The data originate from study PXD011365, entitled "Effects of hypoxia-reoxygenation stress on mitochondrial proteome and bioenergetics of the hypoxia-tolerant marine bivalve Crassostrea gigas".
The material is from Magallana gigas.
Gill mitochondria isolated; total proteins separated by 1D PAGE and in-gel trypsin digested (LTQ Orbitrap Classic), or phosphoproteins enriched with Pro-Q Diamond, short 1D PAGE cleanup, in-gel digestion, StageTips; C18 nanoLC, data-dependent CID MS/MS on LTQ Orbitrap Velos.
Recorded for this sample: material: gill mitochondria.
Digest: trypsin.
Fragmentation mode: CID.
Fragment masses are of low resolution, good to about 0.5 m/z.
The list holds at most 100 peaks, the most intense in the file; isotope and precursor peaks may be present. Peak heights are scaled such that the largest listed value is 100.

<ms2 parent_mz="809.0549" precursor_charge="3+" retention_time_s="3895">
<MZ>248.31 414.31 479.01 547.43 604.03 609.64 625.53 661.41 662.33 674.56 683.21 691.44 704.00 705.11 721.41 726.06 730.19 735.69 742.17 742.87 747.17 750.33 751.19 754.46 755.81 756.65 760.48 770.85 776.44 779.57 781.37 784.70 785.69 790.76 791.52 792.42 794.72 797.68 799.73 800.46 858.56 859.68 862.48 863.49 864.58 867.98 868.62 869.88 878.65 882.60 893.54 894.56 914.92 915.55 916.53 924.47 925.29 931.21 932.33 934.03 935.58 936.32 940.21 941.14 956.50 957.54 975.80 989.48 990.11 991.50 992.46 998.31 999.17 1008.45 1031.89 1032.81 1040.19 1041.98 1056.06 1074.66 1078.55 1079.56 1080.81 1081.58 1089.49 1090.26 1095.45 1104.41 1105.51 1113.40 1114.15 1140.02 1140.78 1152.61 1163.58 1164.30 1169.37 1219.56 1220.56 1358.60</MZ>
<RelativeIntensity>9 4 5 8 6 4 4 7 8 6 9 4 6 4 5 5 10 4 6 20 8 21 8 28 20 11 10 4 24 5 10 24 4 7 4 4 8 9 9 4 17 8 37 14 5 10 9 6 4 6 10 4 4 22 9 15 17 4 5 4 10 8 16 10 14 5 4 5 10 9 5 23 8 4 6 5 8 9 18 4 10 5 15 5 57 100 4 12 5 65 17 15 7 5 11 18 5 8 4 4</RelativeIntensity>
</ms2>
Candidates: {"VTDDFLEFHDKYGPVDALDTK": 0.99}
Mods: none; Molecular formula: C110H161N25O37; Theoretical neutral mass: 2424.1485 Da; Precursor mass error: -2.3 ppm; Share of listed intensity explained: 36%; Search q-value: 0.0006; Neutral mass: 2424.143 Da
Interpreted peaks:
248.31  y2
547.43  y5
604.03  y11++
661.41  y12++
662.33  y6
674.56  b11++
691.44  b6
730.19  y13++
755.81  b12++
784.70  b13++
858.56  y8
859.68  y8 iso1
867.98  y15++
882.60  b15++
915.55  y9
916.53  y9 iso1
924.47  y16++
940.21  b16++
998.31  y17++
1078.55  y10
1079.56  y10 iso1
1089.49  b19++
1113.40  y19++
1140.02  b20++
1163.58  y20++
1219.56  b10
1220.56  b10 iso1